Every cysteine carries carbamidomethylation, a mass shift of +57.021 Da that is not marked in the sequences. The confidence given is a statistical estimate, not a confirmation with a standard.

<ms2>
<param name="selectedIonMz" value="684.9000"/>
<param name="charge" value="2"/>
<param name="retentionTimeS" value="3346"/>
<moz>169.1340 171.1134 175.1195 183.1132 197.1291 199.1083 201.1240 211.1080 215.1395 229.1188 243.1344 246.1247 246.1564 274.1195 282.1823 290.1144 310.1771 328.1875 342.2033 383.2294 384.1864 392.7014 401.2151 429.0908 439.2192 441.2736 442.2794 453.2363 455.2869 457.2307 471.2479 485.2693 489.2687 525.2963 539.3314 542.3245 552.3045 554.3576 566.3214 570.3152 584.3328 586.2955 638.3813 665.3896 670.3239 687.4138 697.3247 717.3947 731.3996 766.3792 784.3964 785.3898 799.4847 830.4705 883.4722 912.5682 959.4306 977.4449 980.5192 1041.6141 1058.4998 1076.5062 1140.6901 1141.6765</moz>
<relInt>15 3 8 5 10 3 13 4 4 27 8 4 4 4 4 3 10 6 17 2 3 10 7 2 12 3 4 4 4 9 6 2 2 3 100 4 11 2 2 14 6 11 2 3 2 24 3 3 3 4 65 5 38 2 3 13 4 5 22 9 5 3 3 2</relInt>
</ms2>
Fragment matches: 175.1195 is y_1, 246.1564 is y_2, 442.2794 is y_4, 539.3314 is y_5, 799.4847 is y_7, 912.5682 is y_8, 1041.6141 is y_9, 1140.6901 is y_10, 229.1188 is b_2, 328.1875 is b_3, 457.2307 is b_4, 570.3152 is b_5, 830.4705 is b_7, 211.1080 is b_2-H2O, 310.1771 is b_3-H2O, 439.2192 is b_4-H2O, 552.3045 is b_5-H2O, 665.3896 is b_6-H2O, 201.1240 is a_2, 169.1340 is int PV-CO, 171.1134 is int VA, 197.1291 is int PV, 215.1395 is int EL-CO, 243.1344 is int EL, 342.2033 is int VEL, 441.2736 is int VVEL, 455.2869 is int VELL
Likeliest peptide: EVVELLFPPVAR
Probability: 99%
Could also be: none found
Monoisotopic mass: 1367.7813 Da
Mass error: +3.0 ppm
Cleavages seen: 8 of 11
Taxon: Homo sapiens
Residues whose order the peaks leave open: E1-V2, L6-F7, P9-V10

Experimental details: The sample was obtained from Homo sapiens. These are HCD spectra.